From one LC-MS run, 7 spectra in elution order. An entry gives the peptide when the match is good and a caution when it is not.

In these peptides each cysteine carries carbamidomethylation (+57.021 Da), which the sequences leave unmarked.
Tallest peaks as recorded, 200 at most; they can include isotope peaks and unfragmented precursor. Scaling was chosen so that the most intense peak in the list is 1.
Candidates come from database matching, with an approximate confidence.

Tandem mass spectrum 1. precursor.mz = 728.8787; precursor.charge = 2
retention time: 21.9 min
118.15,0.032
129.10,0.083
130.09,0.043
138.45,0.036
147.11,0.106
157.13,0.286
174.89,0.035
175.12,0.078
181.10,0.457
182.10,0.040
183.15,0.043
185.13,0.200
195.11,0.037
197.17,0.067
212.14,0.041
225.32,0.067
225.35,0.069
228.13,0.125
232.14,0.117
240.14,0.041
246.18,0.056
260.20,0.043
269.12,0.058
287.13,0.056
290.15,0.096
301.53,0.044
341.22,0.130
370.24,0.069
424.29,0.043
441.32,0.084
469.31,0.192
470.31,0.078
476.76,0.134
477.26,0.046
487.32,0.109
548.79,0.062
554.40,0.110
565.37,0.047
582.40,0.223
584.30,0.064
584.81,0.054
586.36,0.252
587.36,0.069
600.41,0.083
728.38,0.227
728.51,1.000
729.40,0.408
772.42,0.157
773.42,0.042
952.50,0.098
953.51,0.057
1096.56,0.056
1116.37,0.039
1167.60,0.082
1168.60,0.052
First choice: no reliable match

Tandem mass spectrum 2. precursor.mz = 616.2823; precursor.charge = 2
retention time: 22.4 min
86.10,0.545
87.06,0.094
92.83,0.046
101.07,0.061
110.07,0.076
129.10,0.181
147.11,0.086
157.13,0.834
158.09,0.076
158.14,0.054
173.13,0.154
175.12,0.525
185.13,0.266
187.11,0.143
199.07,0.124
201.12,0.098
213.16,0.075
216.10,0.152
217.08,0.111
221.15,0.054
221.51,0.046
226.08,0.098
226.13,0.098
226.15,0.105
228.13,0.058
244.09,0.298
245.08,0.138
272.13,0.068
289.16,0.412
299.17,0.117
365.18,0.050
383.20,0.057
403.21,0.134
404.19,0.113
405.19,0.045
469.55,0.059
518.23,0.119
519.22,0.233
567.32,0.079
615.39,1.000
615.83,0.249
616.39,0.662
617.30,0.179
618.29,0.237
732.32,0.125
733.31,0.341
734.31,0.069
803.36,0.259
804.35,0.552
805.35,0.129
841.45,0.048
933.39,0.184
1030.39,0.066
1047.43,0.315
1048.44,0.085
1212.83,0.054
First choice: unidentified

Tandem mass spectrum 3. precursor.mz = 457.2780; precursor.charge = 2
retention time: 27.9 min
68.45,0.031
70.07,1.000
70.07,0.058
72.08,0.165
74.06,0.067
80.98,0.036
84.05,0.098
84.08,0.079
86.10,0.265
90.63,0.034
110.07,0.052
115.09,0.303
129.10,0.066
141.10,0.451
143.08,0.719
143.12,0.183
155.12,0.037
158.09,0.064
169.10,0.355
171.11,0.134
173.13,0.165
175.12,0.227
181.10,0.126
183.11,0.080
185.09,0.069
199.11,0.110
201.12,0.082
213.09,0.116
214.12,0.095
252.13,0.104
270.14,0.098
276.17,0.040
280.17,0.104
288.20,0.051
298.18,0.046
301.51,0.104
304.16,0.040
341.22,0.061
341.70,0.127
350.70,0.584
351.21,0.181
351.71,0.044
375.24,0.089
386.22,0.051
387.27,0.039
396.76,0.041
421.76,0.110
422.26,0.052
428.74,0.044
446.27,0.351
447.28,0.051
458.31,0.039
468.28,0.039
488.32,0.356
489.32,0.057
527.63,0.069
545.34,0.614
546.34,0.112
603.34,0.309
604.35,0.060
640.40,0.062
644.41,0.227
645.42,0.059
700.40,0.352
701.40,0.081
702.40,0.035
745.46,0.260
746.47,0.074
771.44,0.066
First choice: APTVVTVAR
Certainty: possible
Also possible: APVTVTVAR (unlikely)
Identified fragments (best match): 70.07 (immonium P) | 72.08 (immonium V) | 74.06 (immonium T) | 141.10 (a2) | 143.12 (internal VA-CO) | 158.09 (y1-NH3) | 169.10 (b2) | 171.11 (internal VA) | 173.13 (internal TV-CO) | 175.12 (y1) | 181.10 (internal PT-H2O) | 183.11 (internal TV-H2O) | 199.11 (internal PT) | 201.12 (internal TV) | 252.13 (b3-H2O) | 270.14 (b3) | 280.17 (internal PTV-H2O) | 298.18 (internal PTV) | 421.76 (y8²⁺) | 422.26 (y8²⁺ isotope) | 446.27 (y4) | 447.28 (y4 isotope) | 468.28 (b5) | 545.34 (y5) | 546.34 (y5 isotope) | 644.41 (y6) | 645.42 (y6 isotope) | 745.46 (y7)

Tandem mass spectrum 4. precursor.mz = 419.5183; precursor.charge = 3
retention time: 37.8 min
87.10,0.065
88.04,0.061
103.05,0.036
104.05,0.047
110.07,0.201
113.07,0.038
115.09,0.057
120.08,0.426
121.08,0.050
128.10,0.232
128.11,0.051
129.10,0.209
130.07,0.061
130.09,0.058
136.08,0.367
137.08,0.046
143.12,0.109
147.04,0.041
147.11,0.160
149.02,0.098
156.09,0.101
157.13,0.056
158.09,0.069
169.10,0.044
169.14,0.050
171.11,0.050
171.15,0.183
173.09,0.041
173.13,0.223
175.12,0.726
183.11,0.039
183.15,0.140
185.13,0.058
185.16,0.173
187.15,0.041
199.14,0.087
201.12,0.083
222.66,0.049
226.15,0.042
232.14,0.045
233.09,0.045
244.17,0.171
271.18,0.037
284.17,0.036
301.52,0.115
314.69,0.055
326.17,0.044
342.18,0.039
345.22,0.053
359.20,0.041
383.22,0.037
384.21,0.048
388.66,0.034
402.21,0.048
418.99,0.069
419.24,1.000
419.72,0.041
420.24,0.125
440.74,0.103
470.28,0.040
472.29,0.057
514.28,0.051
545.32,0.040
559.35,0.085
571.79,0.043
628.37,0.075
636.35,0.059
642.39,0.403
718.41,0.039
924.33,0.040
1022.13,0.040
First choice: unidentified

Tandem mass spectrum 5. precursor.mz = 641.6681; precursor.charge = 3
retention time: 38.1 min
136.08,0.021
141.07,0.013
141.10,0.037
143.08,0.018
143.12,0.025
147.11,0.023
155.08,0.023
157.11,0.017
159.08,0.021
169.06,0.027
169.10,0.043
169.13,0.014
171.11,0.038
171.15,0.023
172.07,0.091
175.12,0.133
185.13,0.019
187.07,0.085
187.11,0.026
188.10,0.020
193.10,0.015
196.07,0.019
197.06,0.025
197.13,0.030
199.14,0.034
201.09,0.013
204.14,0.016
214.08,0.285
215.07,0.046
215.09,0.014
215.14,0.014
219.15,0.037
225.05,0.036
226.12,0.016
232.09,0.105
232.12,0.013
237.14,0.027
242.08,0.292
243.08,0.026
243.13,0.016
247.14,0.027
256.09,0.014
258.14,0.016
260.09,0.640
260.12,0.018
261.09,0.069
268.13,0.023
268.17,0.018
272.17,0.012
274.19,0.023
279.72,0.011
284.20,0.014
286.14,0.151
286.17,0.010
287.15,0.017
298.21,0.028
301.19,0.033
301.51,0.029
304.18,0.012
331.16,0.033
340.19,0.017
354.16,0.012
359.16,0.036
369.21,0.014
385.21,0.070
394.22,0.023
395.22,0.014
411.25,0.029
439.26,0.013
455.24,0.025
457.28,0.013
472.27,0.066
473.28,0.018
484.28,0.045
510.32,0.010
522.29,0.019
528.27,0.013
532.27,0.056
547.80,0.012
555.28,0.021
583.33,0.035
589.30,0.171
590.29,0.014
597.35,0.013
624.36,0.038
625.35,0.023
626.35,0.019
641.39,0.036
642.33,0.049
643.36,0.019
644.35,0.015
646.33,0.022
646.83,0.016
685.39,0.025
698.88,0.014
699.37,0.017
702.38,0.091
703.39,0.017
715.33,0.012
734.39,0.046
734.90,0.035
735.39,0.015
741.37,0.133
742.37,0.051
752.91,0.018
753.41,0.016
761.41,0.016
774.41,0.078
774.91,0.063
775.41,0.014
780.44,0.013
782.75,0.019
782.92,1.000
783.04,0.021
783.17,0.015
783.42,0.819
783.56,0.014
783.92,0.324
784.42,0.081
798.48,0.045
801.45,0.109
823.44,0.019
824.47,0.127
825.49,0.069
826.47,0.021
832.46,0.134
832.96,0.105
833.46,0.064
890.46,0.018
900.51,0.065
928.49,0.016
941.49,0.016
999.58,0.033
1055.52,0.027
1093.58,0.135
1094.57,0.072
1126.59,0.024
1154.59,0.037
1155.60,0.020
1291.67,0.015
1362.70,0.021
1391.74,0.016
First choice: no confident match

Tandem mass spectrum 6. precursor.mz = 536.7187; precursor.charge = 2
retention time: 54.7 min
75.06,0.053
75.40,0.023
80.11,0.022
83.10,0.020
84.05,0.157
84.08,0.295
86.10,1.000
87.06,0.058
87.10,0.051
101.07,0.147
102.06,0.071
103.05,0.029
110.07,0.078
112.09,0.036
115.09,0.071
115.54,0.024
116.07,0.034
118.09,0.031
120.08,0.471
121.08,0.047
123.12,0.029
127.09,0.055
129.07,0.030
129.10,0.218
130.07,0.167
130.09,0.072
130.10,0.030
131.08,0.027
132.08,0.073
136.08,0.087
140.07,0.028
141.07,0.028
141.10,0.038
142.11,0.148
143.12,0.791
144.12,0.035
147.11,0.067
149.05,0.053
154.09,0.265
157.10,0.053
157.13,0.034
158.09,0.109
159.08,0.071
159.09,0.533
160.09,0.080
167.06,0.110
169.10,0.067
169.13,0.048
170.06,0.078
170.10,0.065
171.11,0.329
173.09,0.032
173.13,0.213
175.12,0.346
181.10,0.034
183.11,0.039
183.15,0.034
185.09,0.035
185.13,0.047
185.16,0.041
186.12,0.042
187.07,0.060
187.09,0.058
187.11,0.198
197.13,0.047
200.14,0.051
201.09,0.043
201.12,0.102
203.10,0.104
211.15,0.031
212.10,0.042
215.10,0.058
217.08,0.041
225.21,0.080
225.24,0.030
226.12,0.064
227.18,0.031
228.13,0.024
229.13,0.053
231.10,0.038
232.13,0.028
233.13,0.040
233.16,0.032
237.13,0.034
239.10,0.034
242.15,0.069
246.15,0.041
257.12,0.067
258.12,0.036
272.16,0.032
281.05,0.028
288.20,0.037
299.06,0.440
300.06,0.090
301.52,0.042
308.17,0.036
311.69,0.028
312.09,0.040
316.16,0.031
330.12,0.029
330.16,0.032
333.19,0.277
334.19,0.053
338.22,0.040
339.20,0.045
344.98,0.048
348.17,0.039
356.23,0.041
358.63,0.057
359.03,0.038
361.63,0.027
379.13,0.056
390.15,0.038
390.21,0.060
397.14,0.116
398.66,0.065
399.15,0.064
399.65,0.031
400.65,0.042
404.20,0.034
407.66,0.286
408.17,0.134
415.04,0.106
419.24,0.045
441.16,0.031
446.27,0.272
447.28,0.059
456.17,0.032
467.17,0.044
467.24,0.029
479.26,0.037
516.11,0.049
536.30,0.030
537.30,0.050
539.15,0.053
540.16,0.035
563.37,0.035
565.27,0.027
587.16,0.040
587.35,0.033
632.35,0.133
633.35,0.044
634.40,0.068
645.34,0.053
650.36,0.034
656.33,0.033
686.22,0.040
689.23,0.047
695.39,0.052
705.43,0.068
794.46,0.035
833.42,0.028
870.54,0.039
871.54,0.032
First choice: unassigned

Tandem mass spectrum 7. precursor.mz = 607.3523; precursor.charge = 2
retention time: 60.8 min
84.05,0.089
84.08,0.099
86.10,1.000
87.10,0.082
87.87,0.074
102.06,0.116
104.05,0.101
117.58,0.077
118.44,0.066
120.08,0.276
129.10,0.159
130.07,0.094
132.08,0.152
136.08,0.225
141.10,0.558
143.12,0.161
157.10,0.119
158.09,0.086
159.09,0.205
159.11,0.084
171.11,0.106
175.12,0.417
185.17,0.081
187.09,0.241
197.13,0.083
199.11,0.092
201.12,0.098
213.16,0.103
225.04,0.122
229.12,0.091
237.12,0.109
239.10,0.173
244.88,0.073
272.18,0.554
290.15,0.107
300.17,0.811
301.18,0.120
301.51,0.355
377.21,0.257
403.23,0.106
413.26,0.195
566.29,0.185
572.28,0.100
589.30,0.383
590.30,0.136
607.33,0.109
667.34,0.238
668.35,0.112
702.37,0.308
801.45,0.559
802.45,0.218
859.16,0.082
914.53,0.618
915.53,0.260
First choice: no peptide assigned

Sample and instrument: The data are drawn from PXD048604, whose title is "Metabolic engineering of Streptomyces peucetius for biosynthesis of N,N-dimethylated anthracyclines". Species: Streptomyces peucetius subsp. caesius. Digestion protease: trypsin. How were the spectra acquired? On Q Exactive HF, using HCD.